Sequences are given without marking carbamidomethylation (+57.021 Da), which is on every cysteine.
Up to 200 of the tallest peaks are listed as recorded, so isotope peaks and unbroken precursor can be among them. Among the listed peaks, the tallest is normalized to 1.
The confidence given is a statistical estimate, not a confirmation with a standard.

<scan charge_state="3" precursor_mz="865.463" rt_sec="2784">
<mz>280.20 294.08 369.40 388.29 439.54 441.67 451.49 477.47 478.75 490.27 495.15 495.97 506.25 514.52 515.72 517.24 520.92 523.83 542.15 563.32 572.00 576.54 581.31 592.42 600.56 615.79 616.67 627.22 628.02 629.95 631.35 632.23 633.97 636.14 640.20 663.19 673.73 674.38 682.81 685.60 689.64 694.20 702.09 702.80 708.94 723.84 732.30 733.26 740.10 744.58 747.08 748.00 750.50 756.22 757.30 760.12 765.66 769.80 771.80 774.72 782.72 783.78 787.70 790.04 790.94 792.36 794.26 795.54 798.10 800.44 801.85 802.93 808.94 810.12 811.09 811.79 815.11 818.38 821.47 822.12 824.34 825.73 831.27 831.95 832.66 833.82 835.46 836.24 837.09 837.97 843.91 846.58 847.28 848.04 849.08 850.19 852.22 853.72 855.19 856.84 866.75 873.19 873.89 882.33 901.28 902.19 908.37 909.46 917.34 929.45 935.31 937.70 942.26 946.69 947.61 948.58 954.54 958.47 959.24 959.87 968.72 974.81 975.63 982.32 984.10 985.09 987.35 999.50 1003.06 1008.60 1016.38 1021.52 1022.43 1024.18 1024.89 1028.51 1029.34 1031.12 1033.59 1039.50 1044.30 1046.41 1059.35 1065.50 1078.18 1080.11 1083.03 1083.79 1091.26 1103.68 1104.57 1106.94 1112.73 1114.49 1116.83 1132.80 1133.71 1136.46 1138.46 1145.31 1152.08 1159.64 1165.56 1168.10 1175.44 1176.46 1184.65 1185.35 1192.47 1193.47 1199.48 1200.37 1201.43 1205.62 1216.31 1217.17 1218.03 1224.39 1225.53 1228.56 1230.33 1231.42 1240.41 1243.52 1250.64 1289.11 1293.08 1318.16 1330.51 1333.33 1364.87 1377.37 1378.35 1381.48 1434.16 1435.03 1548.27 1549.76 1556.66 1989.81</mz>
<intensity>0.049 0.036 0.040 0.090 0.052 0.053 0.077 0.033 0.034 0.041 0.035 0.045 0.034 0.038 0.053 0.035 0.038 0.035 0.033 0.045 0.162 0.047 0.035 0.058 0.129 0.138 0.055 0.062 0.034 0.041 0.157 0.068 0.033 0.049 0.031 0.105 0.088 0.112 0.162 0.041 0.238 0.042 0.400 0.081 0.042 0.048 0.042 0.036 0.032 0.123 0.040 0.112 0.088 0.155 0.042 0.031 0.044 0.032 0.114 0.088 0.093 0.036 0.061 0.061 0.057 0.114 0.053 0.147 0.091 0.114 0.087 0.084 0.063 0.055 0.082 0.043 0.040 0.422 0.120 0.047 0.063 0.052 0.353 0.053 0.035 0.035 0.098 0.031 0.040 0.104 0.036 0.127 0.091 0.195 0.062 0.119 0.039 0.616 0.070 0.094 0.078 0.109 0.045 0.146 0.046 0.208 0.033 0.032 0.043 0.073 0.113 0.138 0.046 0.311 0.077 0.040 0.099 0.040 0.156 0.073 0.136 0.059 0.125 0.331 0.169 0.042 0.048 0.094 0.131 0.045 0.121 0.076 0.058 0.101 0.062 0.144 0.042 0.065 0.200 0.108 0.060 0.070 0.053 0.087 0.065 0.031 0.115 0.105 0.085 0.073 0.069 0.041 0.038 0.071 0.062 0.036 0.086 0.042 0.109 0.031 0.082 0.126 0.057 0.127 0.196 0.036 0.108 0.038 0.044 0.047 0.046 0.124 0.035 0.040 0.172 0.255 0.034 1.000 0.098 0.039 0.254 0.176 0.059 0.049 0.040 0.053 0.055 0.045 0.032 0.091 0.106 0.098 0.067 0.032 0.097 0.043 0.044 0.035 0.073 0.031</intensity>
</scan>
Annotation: 702.09 (y7), 831.27 (y8), 902.19 (y9), 959.24 (y10), 1046.41 (y11), 1217.17 (y13), 682.81 (y14²⁺), 1033.59 (y20²⁺), 1133.71 (y22²⁺), 1184.65 (y23²⁺), 1230.33 (b11), 615.79 (b11²⁺), 1377.37 (b12), 774.72 (b14²⁺), 818.38 (b15²⁺), 846.58 (b16²⁺), 882.33 (b17²⁺), 946.69 (b18²⁺), 982.32 (b19²⁺), 1039.50 (b20²⁺), 1168.10 (b23²⁺), 1224.39 (b24²⁺), 673.73 (y14-H2O²⁺), 1175.44 (y23-H2O²⁺), 873.19 (b17-H2O²⁺), 937.70 (b18-H2O²⁺), 756.22 (y15²⁺ or y22³⁺), 984.10 (y19²⁺ or b9), 1218.03 (y13 M+1), 1231.42 (b11 M+1), 1378.35 (b12 M+1)
Proposed peptide: LITNSVLDKVFFGNSGAEANEGAIK
How sure: secure, 99%
Elemental formula: C115H184N30O38 | Theoretical neutral mass: 2593.3388 Da | Cleavages seen: 14 of 24 | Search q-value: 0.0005 | Protein: Acetylornithine aminotransferase (argD, A0A2T5IIL7) | Residues: 90-114

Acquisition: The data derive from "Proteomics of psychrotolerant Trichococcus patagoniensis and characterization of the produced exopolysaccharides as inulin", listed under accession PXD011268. The sample under study is from Trichococcus patagoniensis. Recorded for this sample: strain: DSM 18806T; material: cells; treatment: growth at 0 °C; extract: French press lysate, in-gel tryptic digest; fraction: gel slice c. The digesting enzyme was trypsin. Fragment spectra were generated by CID and measured on LTQ Orbitrap. The fragment scans are low resolution (about ±0.5 m/z).